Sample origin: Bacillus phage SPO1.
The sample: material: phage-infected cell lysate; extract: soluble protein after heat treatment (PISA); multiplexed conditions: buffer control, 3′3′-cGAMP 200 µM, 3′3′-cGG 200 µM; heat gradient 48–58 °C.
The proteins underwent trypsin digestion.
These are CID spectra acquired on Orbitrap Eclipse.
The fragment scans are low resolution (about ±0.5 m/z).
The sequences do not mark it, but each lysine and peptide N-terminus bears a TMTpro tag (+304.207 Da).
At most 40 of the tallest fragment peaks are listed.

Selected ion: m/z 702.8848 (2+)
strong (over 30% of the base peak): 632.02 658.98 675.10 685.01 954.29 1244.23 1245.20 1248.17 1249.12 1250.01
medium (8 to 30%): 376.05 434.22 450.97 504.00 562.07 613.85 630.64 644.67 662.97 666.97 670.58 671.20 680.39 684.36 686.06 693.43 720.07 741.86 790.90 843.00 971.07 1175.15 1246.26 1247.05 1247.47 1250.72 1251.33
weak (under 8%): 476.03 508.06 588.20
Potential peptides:
1. EQTGAM[Dioxidation]K: high, 90%
PTMs: dioxidation on M6
Precursor mass error: -1.8 ppm
Intensity explained: 21%
Cleavages seen: 5 of 6
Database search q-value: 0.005
Peak assignments: y3+ at 685.01 | b6+ at 954.29 | b2+ at 562.07 | precursor-H2O++ at 693.43 | b4+ at 720.07 | y5+ at 843.00 | y1+ at 450.97 | y3+ iso1 at 686.06 | y6+ at 971.07 | b3+ at 662.97 | y3-H2O+ at 666.97